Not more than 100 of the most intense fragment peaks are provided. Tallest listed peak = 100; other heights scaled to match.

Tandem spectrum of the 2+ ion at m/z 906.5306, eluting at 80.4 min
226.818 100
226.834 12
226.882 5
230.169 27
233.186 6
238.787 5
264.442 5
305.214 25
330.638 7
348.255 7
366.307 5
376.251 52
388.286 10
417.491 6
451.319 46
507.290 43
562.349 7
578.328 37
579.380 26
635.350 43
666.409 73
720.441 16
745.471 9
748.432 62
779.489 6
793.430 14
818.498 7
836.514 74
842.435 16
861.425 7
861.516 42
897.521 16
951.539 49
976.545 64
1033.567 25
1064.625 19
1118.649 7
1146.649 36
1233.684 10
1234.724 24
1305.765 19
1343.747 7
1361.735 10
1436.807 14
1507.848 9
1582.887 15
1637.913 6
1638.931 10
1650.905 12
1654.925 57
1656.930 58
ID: [+304.2071]-AMAGLIDGISQK[+304.2071]
Conf.: high
Lower-ranked matches: -
Modified residues: a TMTpro tag on the N-terminus and a TMTpro tag on K12
Chemical formula: C67[13C]14H140N16[15N]4O23S
Mass error: -0.3 ppm
Share of listed intensity explained: 68%
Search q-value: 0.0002
Observed mass: 1811.047 Da
Order not shown by the fragments: none
Labelled peaks: 305.214 [tag ion] | 348.255 [a1] | 376.251 [b1] | 451.319 [y1] | 507.290 [b2] | 562.349 [y2-17] | 578.328 [b3] | 579.380 [y2] | 635.350 [b4] | 666.409 [y3] | 720.441 [a5] | 748.432 [b5] | 779.489 [y4] | 818.498 [y5-18] | 836.514 [y5] | 861.516 [b6] | 897.521 [p-18^2] | 951.539 [y6] | 976.545 [b7] | 1033.567 [b8] | 1064.625 [y7] | 1118.649 [a9] | 1146.649 [b9] | 1233.684 [b10] | 1234.724 [y9] | 1305.765 [y10] | 1361.735 [b11] | 1436.807 [y11]

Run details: The proteins were cleaved with trypsin. Instrument: Orbitrap Fusion Lumos.